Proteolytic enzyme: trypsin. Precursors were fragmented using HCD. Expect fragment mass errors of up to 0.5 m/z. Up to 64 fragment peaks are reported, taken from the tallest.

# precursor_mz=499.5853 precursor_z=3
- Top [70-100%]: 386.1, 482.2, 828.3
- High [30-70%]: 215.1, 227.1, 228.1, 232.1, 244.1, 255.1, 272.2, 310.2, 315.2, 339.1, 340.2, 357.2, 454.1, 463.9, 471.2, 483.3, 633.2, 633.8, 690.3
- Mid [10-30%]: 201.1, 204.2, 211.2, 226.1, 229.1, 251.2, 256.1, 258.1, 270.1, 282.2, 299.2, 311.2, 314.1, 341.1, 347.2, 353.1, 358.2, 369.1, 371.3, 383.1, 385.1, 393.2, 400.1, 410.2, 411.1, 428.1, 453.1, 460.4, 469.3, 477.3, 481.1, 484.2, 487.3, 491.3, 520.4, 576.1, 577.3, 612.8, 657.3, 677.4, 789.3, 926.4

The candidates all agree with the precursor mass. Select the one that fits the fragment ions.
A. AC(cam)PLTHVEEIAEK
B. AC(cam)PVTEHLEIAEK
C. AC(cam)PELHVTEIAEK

C, peptide AC(cam)PELHVTEIAEK. Count the b and y ions that match: 7 for A, 6 for B and 10 for C.

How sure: 0.99
Marked peaks: 347.2 [y3], 460.4 [y4], 690.3 [y6], 926.4 [y8], 463.9 [y8++], 520.4 [y9++], 633.8 [y11++], 232.1 [b2], 258.1 [y2-H2O], 204.2 [a2], 576.1 [b10++ or y10-H2O++], 789.3 [y7 or b7-H2O]